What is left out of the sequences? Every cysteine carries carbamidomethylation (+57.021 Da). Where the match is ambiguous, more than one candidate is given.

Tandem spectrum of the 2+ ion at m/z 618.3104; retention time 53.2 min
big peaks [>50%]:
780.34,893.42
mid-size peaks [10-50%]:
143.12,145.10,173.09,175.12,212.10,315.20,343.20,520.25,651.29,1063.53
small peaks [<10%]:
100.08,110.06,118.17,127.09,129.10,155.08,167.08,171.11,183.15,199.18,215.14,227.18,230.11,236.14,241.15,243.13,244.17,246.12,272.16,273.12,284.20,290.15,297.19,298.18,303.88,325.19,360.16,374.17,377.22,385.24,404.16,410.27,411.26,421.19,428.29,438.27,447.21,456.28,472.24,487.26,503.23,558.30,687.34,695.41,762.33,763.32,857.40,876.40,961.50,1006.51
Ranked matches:
  ATGIIEMVMDR (prob. 0.99)
Modified residues: none; Calculated monoisotopic mass: 1234.6050 Da; Intensity explained: 90%; Bond coverage: 9 of 10; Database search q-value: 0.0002; From protein: Myomesin-2 (MYOM2, P54296); Protein positions: 1069-1079; Species: Homo sapiens; Observed mass: 1234.606 Da; Order not fixed by the main ion series: A1-T2
Peak labels:
175.12 → y1+ +R
290.15 → y2+ +D
421.19 → y3+ +M
520.25 → y4+ +V
651.29 → y5+ +M
780.34 → y6+ +E
893.42 → y7+ +I
447.21 → y7++
1006.51 → y8+ +I
1063.53 → y9+ +G
173.09 → b2+ +AT
230.11 → b3+ +G
343.20 → b4+ +I
456.28 → b5+ +I
273.12 → y2-NH3+
404.16 → y3-NH3+
503.23 → y4-NH3+
762.33 → y6-H2O+
876.40 → y7-NH3+
155.08 → b2-H2O+
212.10 → b3-H2O+
325.19 → b4-H2O+
438.27 → b5-H2O+
145.10 → a2+
315.20 → a4+
428.29 → a5+
143.12 → int(GI-CO)
171.11 → int(GI)
199.18 → int(II-CO)
215.14 → int(IE-CO)
227.18 → int(II)
243.13 → int(IE)
272.16 → int(TGI)
284.20 → int(GII)
360.16 → int(EMV)
374.17 → int(IEM)
385.24 → int(TGII)

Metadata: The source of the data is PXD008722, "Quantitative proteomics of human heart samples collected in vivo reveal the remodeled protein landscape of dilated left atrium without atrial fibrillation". The biological material was derived from Homo sapiens. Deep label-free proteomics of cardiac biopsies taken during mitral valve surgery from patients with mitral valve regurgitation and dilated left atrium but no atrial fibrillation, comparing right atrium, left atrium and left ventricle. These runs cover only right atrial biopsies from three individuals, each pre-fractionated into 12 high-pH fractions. Recorded for this sample: material: right atrium biopsy; clinical group: mitral valve regurgitation; fraction: 9. The digesting enzyme was trypsin. Which instrument and fragmentation? Q Exactive and HCD.